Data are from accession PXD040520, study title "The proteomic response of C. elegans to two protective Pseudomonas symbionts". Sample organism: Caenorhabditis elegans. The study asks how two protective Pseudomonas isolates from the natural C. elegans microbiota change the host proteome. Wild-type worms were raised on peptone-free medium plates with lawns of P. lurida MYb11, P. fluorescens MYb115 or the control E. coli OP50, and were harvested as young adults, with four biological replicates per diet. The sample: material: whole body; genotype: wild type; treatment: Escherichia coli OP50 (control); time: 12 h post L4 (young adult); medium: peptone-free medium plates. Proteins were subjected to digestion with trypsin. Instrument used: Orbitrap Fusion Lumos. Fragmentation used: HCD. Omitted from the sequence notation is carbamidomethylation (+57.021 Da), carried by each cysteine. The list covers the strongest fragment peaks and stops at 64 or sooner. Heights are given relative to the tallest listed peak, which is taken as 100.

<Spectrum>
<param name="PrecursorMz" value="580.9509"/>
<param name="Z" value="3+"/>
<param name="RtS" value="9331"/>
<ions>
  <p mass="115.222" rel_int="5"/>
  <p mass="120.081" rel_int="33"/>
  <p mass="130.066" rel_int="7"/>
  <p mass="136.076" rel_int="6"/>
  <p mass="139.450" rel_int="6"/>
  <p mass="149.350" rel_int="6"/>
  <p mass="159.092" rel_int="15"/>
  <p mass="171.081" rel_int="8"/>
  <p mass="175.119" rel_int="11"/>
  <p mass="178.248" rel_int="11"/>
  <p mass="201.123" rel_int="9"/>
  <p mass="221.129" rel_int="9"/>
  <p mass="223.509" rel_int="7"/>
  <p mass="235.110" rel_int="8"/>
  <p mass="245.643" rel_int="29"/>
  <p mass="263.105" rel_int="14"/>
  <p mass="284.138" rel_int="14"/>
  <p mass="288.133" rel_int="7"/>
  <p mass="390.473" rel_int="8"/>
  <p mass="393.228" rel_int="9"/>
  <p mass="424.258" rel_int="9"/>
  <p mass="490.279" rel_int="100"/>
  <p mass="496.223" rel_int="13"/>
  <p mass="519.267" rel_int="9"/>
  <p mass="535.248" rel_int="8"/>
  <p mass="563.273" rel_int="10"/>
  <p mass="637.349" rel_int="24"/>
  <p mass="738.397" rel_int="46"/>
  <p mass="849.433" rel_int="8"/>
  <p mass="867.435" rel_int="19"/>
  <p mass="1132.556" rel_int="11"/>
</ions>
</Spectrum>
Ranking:
#1 FDLNTPWETFPAFR [99%]
Mods: none; Precursor error: +0.1 ppm; Matched intensity: 71%; Cleavages seen: 7 of 13; Protein: NADH dehydrogenase [ubiquinone] iron-sulfur protein 3, mitochondrial (nuo-2, Q86NC2); Position in protein: 230-243; Organism: Caenorhabditis elegans; Observed mass: 1739.831 Da
Fragment annotation:
* 120.081 = imm F
* 159.092 = imm W
* 175.119 = y1
* 235.110 = a2
* 245.643 = y4++
* 263.105 = b2
* 284.138 = int(PW)
* 393.228 = y3
* 490.279 = y4
* 637.349 = y5
* 738.397 = y6
* 849.433 = y7-H2O
* 867.435 = y7
* 1132.556 = y9-H2O